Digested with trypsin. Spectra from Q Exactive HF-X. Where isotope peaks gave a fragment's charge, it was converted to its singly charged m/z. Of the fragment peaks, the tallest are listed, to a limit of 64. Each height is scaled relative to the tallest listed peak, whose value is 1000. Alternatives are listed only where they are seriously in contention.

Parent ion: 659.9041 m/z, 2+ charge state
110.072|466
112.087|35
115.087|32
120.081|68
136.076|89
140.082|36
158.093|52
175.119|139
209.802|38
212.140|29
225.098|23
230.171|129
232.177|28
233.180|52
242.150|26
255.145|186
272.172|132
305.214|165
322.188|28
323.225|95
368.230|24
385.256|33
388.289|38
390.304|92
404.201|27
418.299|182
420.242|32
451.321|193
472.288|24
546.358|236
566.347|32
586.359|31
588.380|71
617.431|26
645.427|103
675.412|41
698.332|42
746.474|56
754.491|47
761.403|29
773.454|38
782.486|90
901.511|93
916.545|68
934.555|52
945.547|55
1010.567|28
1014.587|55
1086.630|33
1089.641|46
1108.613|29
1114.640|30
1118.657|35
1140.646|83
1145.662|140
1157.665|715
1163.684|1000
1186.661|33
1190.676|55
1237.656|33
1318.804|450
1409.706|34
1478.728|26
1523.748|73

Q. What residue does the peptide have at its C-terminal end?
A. Arginine, written R.

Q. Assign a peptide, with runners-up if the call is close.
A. (tmtpro)-LQISTSLPR
Confidence in the match: 99%

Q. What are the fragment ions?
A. [(112.087, "imm R-NH3"), (158.093, "y1-NH3"), (175.119, "y1"), (255.145, "y2-NH3"), (272.172, "y2"), (305.214, "whole tag"), (368.230, "y3-NH3"), (385.256, "y3"), (390.304, "a1"), (418.299, "b1"), (472.288, "y4"), (546.358, "b2"), (746.474, "b4"), (773.454, "y7"), (901.511, "y8"), (916.545, "b6-H2O"), (934.555, "b6"), (1318.804, "parent")]